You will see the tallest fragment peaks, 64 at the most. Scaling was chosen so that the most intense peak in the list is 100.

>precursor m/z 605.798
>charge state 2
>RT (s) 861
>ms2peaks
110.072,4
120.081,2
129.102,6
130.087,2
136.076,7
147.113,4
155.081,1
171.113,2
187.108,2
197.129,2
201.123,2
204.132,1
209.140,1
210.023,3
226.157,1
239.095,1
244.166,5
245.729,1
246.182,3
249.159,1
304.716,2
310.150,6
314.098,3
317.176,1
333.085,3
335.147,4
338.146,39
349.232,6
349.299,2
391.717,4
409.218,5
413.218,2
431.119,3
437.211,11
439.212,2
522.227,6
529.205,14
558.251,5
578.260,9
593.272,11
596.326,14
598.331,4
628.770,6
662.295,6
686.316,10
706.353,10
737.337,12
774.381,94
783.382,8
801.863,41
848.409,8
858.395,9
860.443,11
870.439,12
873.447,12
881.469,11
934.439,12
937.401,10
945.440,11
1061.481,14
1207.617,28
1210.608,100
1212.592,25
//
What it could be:
1. [+27.9949]-TAHVPVC[+57.0215]GDVK | 0.70
Neutral mass: 1209.581 Da
Matched peaks:
110.072: immonium H
129.102: y1-H2O
130.087: y1-NH3
147.113: y1
246.182: y2
310.150: a3
317.176: b6²⁺
333.085: internal C[+57.0215]GD
338.146: b3
409.218: a4
437.211: b4
529.205: internal PVC[+57.0215]GD
578.260: y5
774.381: y7
873.447: y8

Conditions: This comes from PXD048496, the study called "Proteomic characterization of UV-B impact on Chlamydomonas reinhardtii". Sample species: Chlamydomonas reinhardtii. Sample details: material: cells, membrane-enriched pellet; treatment: UV-B; time: 16 h; medium: High Salt Medium. The enzyme used for digestion was trypsin. Measured on Q Exactive HF.